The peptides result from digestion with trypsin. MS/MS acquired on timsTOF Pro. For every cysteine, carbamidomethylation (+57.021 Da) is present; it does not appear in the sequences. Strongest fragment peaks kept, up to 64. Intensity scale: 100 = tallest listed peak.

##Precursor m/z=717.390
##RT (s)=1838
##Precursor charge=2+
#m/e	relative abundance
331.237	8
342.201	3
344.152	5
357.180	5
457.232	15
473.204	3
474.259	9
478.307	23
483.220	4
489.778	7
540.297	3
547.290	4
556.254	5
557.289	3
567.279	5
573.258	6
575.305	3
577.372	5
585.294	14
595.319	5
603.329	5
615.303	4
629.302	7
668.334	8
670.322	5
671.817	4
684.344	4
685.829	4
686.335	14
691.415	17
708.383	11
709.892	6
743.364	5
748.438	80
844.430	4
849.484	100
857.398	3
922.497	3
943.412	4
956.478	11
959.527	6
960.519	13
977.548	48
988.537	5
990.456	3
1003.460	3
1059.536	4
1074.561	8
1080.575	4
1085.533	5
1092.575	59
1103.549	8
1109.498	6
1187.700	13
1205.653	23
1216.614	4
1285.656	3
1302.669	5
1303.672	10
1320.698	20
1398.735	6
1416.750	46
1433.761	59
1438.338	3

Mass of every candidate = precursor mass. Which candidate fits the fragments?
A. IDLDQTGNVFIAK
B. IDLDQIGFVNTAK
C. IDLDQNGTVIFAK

Answer: A

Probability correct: 0.99
Ion assignments: y8 at 849.484, y7 at 748.438, y10 at 1092.575, precursor at 1433.761, y9 at 977.548, y4 at 478.307, y11 at 1205.653, y12 at 1320.698, y6 at 691.415, b4 at 457.232, b5 at 585.294, b6 at 686.335, y9-17 at 960.519, precursor-18^2+ at 708.383, b9 at 956.478, y12-17 at 1303.672, y3 at 331.237, b10 at 1103.549, y10-18 at 1074.561, b6-18 at 668.334, y9-18 at 959.527, y5 at 577.372, y12-18 at 1302.669, y11^2+ at 603.329, b5-18 at 567.279, internal LDQ at 357.180, b7 at 743.364, b10-18 at 1085.533, b11 at 1216.614, b8 at 857.398, b3 at 342.201